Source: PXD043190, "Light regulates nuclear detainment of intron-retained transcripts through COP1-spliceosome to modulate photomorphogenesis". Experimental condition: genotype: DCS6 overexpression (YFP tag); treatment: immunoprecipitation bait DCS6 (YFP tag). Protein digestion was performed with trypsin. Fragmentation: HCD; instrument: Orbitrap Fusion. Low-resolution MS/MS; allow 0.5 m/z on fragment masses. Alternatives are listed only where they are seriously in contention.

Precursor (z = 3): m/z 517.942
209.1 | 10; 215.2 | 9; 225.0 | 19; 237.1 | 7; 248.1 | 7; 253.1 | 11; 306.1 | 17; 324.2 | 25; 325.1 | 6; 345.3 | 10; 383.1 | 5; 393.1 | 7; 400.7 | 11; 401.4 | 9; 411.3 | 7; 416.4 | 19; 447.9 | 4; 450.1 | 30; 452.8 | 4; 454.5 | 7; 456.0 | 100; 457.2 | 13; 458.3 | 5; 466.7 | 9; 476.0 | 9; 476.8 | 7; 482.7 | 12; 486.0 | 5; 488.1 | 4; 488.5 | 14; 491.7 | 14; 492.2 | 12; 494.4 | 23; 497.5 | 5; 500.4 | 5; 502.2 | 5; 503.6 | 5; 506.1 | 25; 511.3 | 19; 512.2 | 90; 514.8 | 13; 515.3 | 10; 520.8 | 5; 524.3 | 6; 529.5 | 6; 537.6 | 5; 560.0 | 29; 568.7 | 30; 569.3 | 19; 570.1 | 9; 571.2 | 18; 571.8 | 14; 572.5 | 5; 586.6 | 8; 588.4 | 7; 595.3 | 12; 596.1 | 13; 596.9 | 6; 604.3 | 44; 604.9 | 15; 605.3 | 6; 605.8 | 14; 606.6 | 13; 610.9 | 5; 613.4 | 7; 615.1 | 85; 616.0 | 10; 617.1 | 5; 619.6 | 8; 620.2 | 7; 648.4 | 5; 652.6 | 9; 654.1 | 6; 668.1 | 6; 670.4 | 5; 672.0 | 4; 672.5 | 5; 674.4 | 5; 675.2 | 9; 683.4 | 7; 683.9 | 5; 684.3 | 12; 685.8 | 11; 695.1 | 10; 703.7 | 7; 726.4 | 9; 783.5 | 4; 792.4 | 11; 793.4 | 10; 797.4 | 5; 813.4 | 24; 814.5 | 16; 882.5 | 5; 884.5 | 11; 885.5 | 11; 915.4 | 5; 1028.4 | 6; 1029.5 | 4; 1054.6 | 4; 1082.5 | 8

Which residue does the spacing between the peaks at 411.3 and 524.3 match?
The gap equals 113.0 and corresponds to leucine or isoleucine (L/I), which has a residue mass of 113.1.

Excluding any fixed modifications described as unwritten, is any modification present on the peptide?
No.

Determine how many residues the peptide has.
It has 14 residues.

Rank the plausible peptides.
ADHSILDRLDAPTK
Estimated confidence: 0.99

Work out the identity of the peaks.
248.1: y(2), 306.1: b(3)-H2O or y(8)+++, 324.2: b(3), 345.3: y(3), 393.1: b(4)-H2O, 400.7: y(7)++, 411.3: b(4), 416.4: y(4), 456.0: y(12)+++, 511.3: b(9)++, 512.2: precursor-H2O+++, 514.8: y(9)++, 524.3: b(5), 560.0: b(10)-H2O++, 568.7: b(10)++, 571.2: y(10)++, 595.3: b(11)-H2O++, 604.3: b(11)++, 615.1: y(11)++, 683.4: y(12)++, 915.4: y(8), 1028.4: y(9), 1029.5: y(9) 13C